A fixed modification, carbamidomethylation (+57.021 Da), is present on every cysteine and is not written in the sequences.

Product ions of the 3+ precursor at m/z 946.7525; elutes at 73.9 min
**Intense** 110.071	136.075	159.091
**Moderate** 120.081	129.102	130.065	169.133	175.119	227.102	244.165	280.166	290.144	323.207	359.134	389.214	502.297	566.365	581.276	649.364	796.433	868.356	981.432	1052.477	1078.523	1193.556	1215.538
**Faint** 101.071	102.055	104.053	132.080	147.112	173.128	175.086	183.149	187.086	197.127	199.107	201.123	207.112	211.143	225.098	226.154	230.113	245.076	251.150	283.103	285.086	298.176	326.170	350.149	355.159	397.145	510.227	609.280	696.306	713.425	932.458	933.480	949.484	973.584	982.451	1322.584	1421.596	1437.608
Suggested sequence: DGWLHSGDIAYWDEDEH[Oxidation]FFIVDR, speculative, 35%; DGWLHSGDLAYWDEDEH[Oxidation]FFIVDR, speculative, 35%
Ion assignments (best match):
imm(E)	102.055
imm(H)	110.071
imm(F)	120.081
imm(Y)	136.075
imm(W)	159.091
y1	175.119
internal-HS	225.098
internal-DE	245.076
internal-LH	251.150
internal-EH[Oxidation]	283.103
y2	290.144
internal-YW	350.149
b3	359.134
y3	389.214
internal-HSGD	397.145
y4	502.297
b5	609.280
y5	649.364
b6	696.306
y6	796.433
b8	868.356
y7-NH3	932.458
y7	949.484
b9	981.432
b10	1052.477
y8	1078.523
y9	1193.556
b11	1215.538

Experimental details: The digesting enzyme was trypsin. Spectra from Q Exactive, fragmentation method HCD.